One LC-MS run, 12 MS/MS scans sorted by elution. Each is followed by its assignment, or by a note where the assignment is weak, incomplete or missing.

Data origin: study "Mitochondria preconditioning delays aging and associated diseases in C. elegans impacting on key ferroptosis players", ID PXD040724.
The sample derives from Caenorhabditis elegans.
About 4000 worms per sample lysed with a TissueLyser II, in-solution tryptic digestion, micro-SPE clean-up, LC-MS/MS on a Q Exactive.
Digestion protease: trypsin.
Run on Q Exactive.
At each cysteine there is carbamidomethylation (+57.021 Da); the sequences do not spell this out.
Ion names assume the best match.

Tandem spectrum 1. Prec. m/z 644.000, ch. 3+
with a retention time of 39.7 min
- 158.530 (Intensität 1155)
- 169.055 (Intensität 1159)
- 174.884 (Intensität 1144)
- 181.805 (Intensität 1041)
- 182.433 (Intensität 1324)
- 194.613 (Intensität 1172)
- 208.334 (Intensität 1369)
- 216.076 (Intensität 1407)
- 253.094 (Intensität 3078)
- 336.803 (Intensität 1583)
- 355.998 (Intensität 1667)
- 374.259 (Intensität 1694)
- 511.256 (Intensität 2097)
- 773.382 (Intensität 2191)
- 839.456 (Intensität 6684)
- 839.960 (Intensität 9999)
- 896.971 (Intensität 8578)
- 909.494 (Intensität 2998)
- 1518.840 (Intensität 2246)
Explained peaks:
* 909.494 = y8
* 839.456 = y15^2+
* 896.971 = y16^2+ +D
* 253.094 = b2 +HD
* 511.256 = b9^2+
* 839.960 = y15^2+ 13C
Rank 1: HDSVTPIRDPPLQQGNR (60%); alternatively another sequence or form (40%)

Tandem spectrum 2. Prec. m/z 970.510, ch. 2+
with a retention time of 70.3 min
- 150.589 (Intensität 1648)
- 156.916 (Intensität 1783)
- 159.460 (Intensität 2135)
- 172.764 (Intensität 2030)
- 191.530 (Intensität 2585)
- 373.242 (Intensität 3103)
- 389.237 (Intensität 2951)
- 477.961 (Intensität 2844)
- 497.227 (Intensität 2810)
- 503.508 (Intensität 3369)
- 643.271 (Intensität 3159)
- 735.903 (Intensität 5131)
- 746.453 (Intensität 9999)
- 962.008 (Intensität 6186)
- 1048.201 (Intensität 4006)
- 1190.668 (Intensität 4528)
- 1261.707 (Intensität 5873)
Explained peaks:
* 746.453 = y6
* 1190.668 = y10
* 1261.707 = y11 +A
* 962.008 = p-17^2+
Rank 1: ANIGDAHAMGQKPITFIR (60%); alternatively another sequence or form (40%)

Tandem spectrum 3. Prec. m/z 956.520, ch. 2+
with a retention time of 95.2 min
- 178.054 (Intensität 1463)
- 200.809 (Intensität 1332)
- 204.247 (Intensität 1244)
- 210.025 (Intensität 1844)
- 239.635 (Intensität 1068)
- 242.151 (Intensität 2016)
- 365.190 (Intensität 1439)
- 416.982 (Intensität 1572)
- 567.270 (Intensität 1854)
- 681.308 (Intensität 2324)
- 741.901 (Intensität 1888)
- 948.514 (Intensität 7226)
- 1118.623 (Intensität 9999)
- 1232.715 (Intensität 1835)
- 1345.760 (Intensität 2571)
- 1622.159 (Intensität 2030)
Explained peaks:
* 948.514 = y10
* 1118.623 = y12 +GI
* 1345.760 = y14 +NI
* 741.901 = y15^2+ +H
* 567.270 = b5
* 681.308 = b6 +N
* 365.190 = HNI internal
Rank 1: VAMQHNIGIGGAGVVGLYR (90%)
Modified residues: none
Explained intensity: 65%

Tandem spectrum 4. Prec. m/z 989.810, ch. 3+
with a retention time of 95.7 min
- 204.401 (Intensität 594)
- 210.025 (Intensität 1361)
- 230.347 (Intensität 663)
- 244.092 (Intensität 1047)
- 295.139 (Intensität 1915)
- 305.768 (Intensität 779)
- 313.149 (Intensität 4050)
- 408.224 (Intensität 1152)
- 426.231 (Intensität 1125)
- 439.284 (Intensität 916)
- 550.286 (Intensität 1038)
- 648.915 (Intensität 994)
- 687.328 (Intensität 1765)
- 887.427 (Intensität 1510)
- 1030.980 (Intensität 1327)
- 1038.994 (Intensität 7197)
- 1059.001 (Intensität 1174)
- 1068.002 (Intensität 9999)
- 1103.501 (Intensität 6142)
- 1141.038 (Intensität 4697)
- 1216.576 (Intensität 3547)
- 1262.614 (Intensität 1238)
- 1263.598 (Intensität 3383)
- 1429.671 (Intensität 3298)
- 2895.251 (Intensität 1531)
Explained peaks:
* 550.286 = y5
* 887.427 = y8 +EHA
* 1103.501 = y10 +SE
* 1216.576 = y11 +I
* 1429.671 = y13 +NV
* 1038.994 = y19^2+
* 1141.038 = y21^2+ +FG
* 687.328 = b7
* 1059.001 = y20-17^2+
* 313.149 = b4-18
* 426.231 = b5-18
* 244.092 = NE internal
Rank 1: AASTINEFGPGTTYQNVISEEHATSSQK (90%)
Modified residues: none
Explained intensity: 59%

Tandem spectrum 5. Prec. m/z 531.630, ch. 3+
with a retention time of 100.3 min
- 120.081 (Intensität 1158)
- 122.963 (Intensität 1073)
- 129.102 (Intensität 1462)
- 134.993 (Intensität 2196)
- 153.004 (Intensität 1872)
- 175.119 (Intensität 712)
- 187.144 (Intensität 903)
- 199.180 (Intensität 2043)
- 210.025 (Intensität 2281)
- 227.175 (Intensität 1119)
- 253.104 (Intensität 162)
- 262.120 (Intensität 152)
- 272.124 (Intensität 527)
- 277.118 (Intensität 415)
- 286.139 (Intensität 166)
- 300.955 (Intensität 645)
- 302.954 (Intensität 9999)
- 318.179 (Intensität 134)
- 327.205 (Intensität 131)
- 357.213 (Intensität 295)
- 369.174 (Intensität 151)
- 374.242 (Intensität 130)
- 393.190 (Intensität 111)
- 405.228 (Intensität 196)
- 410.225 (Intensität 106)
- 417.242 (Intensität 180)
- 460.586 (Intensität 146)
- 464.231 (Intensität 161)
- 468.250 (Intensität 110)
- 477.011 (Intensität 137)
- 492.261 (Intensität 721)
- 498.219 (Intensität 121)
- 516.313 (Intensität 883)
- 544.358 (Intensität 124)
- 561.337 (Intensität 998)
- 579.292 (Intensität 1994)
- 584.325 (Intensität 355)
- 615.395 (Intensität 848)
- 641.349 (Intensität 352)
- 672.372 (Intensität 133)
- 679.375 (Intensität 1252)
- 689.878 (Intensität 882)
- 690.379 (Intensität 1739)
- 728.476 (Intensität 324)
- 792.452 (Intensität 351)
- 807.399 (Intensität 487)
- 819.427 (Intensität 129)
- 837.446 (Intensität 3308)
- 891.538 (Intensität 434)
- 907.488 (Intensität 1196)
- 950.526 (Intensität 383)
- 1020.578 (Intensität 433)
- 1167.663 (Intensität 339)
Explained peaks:
* 544.358 = y4
* 615.395 = y5 +A
* 728.476 = y6 +I
* 891.538 = y7 +Y
* 1020.578 = y8 +E
* 1167.663 = y9 +F
* 584.325 = y9^2+
* 641.349 = y10^2+ +N
* 689.878 = y11^2+ +P
* 129.102 = y1-18
* 187.144 = a2
* 120.081 = imm F
Rank 1: LTPNFEYIAQLRK (90%)
Modified residues: none
Explained intensity: 16%

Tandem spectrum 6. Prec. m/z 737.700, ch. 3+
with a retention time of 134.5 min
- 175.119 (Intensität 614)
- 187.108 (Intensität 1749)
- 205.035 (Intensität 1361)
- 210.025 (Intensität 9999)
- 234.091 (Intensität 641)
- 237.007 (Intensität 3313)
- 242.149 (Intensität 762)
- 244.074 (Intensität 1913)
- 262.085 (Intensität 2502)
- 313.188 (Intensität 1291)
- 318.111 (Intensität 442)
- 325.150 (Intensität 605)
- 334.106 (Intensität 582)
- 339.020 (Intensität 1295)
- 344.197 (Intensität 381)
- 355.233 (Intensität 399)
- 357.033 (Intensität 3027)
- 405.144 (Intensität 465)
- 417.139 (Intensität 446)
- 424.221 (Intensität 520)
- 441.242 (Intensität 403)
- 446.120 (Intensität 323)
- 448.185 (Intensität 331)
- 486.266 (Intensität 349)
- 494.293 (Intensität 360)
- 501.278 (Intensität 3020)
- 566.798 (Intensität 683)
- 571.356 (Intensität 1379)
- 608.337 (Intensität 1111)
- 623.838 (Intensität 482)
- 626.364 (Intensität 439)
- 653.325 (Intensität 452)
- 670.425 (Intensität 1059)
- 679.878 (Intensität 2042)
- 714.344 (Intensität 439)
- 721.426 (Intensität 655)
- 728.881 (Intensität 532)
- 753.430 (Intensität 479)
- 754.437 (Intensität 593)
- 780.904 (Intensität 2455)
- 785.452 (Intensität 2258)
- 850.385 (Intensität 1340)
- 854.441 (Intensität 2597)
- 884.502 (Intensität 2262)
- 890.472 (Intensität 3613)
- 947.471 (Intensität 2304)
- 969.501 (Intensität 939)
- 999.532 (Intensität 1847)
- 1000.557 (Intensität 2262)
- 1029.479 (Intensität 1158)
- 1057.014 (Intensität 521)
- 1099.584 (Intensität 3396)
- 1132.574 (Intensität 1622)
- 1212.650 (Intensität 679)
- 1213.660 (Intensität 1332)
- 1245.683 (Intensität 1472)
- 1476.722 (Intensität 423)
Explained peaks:
* 175.119 = y1 +R
* 501.278 = y4 +PTQ
* 890.472 = y8
* 1132.574 = y10 +NQ
* 566.798 = y10^2+
* 1245.683 = y11 +L
* 679.878 = y12^2+ +L
* 780.904 = y14^2+ +SD
* 854.441 = y15^2+ +F
* 947.471 = y17^2+ +DA
* 187.108 = b2 +VS
* 728.881 = y13-17^2+
* 318.111 = MDA internal
* 334.106 = SMD internal
* 405.144 = SMDA internal
Rank 1: VSMDAFSDLLNQGGFKPTQR (99%)
Modified residues: none
Explained intensity: 30%
Probably co-isolated: QALQLAQPTGSIDVDVSPVLR [z=3] - b3 313.188, b4 441.242, y5 571.356, y6 670.425, y7 785.452

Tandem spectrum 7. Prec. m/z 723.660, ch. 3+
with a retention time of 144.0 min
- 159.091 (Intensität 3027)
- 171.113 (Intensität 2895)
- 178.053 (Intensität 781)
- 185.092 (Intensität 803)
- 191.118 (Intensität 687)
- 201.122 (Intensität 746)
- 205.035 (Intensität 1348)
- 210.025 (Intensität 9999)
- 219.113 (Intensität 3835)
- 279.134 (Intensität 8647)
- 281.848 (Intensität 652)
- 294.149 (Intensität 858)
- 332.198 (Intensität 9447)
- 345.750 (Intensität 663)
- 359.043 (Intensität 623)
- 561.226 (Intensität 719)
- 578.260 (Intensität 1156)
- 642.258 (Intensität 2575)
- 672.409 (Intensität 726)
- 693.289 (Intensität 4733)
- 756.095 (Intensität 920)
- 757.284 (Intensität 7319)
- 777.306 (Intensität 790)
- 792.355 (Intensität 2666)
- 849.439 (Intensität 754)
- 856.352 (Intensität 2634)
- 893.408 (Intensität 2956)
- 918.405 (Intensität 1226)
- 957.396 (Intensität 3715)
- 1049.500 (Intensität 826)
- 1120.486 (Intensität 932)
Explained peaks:
* 294.149 = y2 +M(ox)K
* 642.258 = y5 +CST
* 757.284 = y6 +D
* 856.352 = y7 +V
* 957.396 = y8 +T
* 1120.486 = y9 +Y
* 171.113 = b2 +AV
* 1049.500 = b9
* 578.260 = y5-64
* 693.289 = y6-64
* 792.355 = y7-64
* 893.408 = y8-64
* 918.405 = b8-18
* 159.091 = imm W
Rank 1: AVFDWSTELYTVDCSTM(ox)K (90%)
Modified residues: oxidation on M17
Explained intensity: 47%

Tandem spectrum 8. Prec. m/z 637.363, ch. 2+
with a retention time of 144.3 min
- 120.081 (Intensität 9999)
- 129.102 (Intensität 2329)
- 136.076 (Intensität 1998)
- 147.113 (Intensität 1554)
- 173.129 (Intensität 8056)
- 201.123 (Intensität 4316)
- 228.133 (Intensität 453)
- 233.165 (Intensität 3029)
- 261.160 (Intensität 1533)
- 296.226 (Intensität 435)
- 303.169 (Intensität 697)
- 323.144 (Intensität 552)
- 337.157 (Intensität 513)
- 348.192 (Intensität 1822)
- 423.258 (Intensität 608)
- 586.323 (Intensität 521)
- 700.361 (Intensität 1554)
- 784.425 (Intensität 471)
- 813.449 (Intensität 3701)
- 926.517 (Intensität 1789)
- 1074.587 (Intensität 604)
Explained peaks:
* 147.113 = y1 +K
* 423.258 = y3 +YI
* 586.323 = y4 +Y
* 700.361 = y5 +N
* 813.449 = y6 +I
* 201.123 = b2 +SL
* 348.192 = b3 +F
* 129.102 = y1-18
* 173.129 = a2
* 228.133 = IN internal
* 233.165 = LF-28 internal
* 261.160 = LF internal
* 120.081 = imm F
* 136.076 = imm Y
Rank 1: SLFLINYYIK (99%)
Modified residues: none
Explained intensity: 89%

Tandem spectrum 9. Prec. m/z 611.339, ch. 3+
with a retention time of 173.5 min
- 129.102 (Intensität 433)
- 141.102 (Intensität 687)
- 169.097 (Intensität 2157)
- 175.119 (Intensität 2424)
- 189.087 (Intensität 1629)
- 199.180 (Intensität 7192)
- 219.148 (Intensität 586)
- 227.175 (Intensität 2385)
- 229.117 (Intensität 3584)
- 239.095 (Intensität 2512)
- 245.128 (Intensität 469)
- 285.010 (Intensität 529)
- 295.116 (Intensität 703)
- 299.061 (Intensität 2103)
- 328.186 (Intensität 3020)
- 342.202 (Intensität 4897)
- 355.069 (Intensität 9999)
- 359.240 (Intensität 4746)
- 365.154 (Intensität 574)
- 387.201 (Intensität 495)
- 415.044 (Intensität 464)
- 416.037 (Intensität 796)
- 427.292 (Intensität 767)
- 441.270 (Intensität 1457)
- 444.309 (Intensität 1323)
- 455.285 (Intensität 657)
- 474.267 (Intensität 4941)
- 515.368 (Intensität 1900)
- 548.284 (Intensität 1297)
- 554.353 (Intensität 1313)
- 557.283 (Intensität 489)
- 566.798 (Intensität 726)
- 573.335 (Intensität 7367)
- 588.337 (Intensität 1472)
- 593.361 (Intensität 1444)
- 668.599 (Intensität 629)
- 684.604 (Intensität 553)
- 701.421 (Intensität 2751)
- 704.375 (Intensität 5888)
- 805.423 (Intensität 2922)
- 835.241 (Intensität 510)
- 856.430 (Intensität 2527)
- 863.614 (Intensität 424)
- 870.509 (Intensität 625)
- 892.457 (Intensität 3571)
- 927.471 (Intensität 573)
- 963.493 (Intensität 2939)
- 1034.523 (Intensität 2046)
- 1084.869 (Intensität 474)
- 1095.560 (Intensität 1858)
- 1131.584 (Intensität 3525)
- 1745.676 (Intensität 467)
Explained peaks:
* 175.119 = y1 +R
* 359.240 = y3 +IA
* 474.267 = y4 +D
* 573.335 = y5 +V
* 704.375 = y6 +M
* 805.423 = y7 +T
* 892.457 = y8 +S
* 963.493 = y9 +A
* 1034.523 = y10 +A
* 1131.584 = y11 +P
* 227.175 = b2 +LL
* 342.202 = b3 +D
* 455.285 = b4 +I
* 554.353 = b5 +V
* 701.421 = b6 +F
* 557.283 = y11-18^2+
* 199.180 = a2
* 427.292 = a4
* 141.102 = PA-28 internal
* 169.097 = PA internal
* 189.087 = ST internal
* 229.117 = LD internal
* 245.128 = FP internal
* 328.186 = DIV internal
* 387.201 = FPAA internal
* 441.270 = LDIV internal
Rank 1: LLDIVFPAASTMVDIAR (99%)
Modified residues: none
Explained intensity: 68%

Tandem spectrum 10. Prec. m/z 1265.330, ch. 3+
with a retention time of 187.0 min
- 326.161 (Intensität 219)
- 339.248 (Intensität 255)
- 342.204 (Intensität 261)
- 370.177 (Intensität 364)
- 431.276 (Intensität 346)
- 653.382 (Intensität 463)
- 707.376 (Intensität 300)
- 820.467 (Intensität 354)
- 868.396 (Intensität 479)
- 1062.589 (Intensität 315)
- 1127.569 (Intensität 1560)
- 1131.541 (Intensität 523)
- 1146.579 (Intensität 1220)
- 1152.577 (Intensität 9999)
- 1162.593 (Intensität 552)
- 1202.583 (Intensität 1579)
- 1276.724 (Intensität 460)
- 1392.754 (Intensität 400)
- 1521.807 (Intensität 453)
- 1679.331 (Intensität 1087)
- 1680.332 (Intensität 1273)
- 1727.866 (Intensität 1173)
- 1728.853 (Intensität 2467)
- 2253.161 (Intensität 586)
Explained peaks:
* 431.276 = y4
* 707.376 = y6 +EF
* 820.467 = y7 +L
* 1062.589 = y9 +LE
* 1276.724 = y11 +TL
* 2253.161 = y20
* 1162.593 = y21^2+ +A
* 1679.331 = y31^2+
* 1727.866 = y32^2+ +P
Rank 1: ILLPPSACGTITFVAPSGQYTVEDTLLELEFAGRK (90%)
Modified residues: only the fixed ones
Explained intensity: 19%

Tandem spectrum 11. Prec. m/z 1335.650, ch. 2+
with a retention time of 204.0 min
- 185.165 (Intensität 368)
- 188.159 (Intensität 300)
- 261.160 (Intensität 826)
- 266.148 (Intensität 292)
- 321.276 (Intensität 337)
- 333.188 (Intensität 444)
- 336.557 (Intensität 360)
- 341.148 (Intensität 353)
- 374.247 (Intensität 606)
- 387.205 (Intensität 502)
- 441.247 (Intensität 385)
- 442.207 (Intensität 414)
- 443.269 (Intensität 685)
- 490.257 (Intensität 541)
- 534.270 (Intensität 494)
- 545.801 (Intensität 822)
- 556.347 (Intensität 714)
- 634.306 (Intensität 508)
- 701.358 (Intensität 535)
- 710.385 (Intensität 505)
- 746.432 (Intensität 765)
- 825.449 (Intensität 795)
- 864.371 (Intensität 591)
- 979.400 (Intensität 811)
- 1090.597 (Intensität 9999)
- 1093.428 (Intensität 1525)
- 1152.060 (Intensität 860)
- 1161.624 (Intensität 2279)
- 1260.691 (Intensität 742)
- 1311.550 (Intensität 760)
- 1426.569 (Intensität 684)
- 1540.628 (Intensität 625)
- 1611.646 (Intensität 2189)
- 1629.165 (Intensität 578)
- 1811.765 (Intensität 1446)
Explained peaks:
* 490.257 = y4
* 634.306 = y6 +SG
* 864.371 = y8 +DD
* 979.400 = y9 +D
* 1093.428 = y10 +N
* 1311.550 = y12 +AF
* 1426.569 = y13 +D
* 1540.628 = y14 +N
* 1611.646 = y15 +A
* 1811.765 = y17 +SI
* 261.160 = b2 +IF
* 374.247 = b3 +L
* 746.432 = b6 +VCL
* 387.205 = CLL internal
Rank 1: IFLVCLLSIANDAFNDDDSGNQTK (90%)
Modified residues: only the fixed ones
Explained intensity: 36%

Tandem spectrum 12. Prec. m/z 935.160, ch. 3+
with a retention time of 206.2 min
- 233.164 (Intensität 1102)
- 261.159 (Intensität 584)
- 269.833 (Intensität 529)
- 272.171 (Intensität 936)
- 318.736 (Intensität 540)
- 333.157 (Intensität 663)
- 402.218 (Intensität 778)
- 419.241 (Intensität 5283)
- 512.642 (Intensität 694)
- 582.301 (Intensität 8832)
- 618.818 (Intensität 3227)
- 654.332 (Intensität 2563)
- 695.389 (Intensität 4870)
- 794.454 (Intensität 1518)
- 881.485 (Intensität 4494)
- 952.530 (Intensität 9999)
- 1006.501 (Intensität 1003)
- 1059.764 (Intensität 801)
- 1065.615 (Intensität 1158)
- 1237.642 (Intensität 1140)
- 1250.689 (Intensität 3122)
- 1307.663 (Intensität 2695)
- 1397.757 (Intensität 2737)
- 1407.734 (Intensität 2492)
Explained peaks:
* 419.241 = y3 +PFR
* 582.301 = y4 +Y
* 695.389 = y5 +I
* 794.454 = y6 +V
* 881.485 = y7 +S
* 952.530 = y8 +A
* 1065.615 = y9 +I
* 1250.689 = y11 +GQ
* 1397.757 = y12 +F
* 261.159 = b2 +FL
* 618.818 = b12^2+
* 1307.663 = b13 +A
* 654.332 = b13^2+
* 402.218 = y3-17
* 233.164 = a2
* 333.157 = FGQ internal
Rank 1: FLFGDKVTAADAAVFGQIASVIYPFR (90%)
Modified residues: none
Explained intensity: 87%